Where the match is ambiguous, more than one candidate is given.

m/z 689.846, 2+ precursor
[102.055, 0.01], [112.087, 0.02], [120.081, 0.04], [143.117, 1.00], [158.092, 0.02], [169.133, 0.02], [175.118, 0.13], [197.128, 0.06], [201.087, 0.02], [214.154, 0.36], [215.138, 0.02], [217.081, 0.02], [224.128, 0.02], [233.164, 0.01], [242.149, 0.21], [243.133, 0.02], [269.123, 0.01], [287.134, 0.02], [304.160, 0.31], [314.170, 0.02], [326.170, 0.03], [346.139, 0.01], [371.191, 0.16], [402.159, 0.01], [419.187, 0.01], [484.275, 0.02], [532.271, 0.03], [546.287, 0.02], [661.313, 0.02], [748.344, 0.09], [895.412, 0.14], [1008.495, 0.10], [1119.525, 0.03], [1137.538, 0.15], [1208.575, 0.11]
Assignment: (cam)-IAELFSELDER [good]
PTMs: carbamidomethylation on the N-terminus
Chemical formula: C60H95N15O22
Matched intensity: 94%
From protein: Serine protease inhibitor A3K (Serpina3k, P05545)
Residues: 188-198
Organism: Rattus norvegicus
Residues the ladder does not order: none
Peak identities: {"Imm-E": 102.055, "Imm-R-NH3": 112.087, "Imm-F": 120.081, "a1+": 143.117, "y1-NH3+": 158.092, "y1+": 175.118, "internal-AE": 201.087, "a2+": 214.154, "internal-EL-CO": 215.138, "internal-SE": 217.081, "b2+": 242.149, "internal-EL": 243.133, "y2-NH3+": 287.134, "y2+": 304.160, "internal-AEL": 314.170, "b3+": 371.191, "y3-NH3+": 402.159, "y3+": 419.187, "b4+": 484.275, "y4+": 532.271, "y5+": 661.313, "y6+": 748.344, "y7+": 895.412, "y8+": 1008.495, "y9-H2O+": 1119.525, "y9+": 1137.538, "y10+": 1208.575}

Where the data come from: In terms of species, the sample is from Rattus norvegicus. Conditions of this sample: method: nanoLC-MS/MS, data-dependent acquisition, label-free. Enzymatic digestion was performed using trypsin.